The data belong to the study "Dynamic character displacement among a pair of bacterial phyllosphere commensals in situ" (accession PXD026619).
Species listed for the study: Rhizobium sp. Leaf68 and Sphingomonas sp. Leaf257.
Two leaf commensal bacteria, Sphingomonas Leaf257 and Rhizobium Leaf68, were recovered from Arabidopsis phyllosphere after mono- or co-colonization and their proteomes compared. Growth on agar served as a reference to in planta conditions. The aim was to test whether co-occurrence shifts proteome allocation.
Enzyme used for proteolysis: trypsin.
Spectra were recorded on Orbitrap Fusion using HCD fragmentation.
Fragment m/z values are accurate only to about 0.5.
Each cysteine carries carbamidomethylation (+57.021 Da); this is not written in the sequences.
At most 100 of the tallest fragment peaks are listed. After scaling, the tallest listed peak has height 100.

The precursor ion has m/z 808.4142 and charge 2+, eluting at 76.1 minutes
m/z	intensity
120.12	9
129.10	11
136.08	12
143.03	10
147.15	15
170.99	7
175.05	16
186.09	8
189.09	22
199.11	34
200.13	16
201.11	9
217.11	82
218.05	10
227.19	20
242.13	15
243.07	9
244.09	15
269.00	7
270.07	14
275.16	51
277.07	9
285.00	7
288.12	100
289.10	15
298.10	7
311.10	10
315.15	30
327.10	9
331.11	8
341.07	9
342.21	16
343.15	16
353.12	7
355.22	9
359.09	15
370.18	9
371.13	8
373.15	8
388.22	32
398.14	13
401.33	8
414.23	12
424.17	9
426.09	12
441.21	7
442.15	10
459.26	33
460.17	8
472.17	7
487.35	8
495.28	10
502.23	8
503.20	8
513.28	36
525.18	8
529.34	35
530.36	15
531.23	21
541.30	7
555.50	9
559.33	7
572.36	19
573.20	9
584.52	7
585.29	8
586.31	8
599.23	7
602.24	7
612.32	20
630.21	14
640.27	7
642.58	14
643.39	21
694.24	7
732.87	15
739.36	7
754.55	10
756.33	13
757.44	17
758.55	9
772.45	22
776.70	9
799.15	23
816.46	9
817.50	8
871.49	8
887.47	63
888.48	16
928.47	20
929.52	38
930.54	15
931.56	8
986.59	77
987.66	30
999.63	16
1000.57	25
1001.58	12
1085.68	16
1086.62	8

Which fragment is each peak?
147.15 y1; 275.16 y3; 388.22 y4; 459.26 y5; 572.36 y6; 643.39 y7; 772.45 y8; 887.47 y9; 986.59 y10; 1085.68 y11; 217.11 b2; 288.12 b3; 359.09 b4; 531.23 b6; 630.21 b7; 129.10 y1-H2O; 441.21 y5-H2O; 199.11 b2-H2O; 270.07 b3-H2O; 341.07 b4-H2O; 398.14 b5-H2O; 513.28 b6-H2O; 612.32 b7-H2O; 189.09 a2; 331.11 a4; 602.24 a7; 460.17 y5 isotope; 573.20 y6 isotope; 888.48 y9 isotope; 987.66 y10 isotope; 1086.62 y11 isotope

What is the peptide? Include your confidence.
SEAAGDVVDEAIAIGAK
Confidence: confident, 99%

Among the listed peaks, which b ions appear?
b2, b3, b4, b6 and b7.

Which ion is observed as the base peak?
The identity of the m/z 288.12 peak is b3: the first 3 residues (SEA), charge 1+.